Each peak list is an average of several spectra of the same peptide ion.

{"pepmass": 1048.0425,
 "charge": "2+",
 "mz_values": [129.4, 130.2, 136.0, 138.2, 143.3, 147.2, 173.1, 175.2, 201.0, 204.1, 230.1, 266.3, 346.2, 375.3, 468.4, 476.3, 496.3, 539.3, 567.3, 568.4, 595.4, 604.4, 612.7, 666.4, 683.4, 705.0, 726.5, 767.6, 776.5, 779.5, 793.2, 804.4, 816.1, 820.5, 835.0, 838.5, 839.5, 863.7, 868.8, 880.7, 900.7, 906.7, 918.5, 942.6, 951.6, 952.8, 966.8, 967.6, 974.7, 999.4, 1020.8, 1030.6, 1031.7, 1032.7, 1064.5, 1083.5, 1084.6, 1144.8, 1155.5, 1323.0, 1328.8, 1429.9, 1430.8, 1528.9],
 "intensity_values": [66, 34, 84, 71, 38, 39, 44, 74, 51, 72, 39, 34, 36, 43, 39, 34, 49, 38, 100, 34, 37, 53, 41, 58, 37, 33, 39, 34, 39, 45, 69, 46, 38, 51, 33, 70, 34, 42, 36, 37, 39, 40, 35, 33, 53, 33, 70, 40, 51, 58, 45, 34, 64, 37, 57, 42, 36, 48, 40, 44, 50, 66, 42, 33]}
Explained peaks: y1 +K (147.2), y3 +NN (375.3), y5 +ND (604.4), y7 +SI (804.4), y9 +NL (1031.7), y10 +L (1144.8), y12 +AL (1328.8), y13 +T (1429.9), y14 +V (1528.9), b2 +TQ (230.1), b4 +EH (496.3), b5 +A (567.3), b6 +V (666.4), b7 +T (767.6), b8 +A (838.5), b9 +L (951.6), b8-H2O (820.5), b5 M+1 (568.4), b8 M+1 (839.5), b9 M+1 (952.8), y9 M+1 (1032.7), y13 M+1 (1430.8)
Possible identities:
  TQEHAVTALLNLSINDNNK, probability 0.99
Mods: none | Molecular formula: C88H147N27O32 | Order not fixed by the main ion series: T1-Q2, E3-H4, N11-L12, S13-I14, N15-D16

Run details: Organism: Zea mays. For these spectra the fragmentation method was HCD. MS2 resolution: low (0.5 m/z tolerance).